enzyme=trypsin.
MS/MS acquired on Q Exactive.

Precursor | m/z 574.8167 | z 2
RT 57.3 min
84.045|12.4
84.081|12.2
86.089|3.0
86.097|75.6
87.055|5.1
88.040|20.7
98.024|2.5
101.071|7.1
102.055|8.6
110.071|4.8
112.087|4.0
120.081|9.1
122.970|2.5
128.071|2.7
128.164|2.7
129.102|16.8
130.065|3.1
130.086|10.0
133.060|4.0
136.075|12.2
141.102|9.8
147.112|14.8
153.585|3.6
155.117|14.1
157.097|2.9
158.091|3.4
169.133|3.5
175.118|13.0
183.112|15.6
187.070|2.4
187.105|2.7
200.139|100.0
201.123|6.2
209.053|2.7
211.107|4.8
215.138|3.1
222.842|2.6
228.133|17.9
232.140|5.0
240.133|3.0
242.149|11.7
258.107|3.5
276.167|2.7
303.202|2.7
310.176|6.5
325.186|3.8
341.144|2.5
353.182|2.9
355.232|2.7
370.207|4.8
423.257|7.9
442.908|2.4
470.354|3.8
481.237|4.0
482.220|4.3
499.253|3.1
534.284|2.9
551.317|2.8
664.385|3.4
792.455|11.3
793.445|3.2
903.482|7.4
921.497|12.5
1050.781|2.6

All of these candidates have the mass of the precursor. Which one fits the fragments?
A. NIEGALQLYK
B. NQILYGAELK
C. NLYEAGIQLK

(A)
For the b and y ions, the match counts are 7 for A, 2 for B and 3 for C.

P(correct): 0.99
Assigned peaks:
- 200.14: a2
- 86.10: L/I immonium
- 228.13: b2
- 129.10: y1-H2O
- 147.11: y1
- 921.50: y8
- 84.05: E-H2O immonium
- 84.08: K-NH3 immonium
- 136.08: Y immonium
- 242.15: internal-LQ
- 792.46: y7
- 130.09: y1-NH3
- 102.06: E immonium
- 423.26: y3
- 903.48: y8-H2O
- 101.07: Q immonium
- 310.18: y2
- 87.06: a1
- 370.21: internal-GALQ
- 211.11: b2-NH3
- 258.11: internal-EGA
- 534.28: y4-NH3
- 551.32: y4
- 355.23: internal-LQL
- 187.07: internal-EG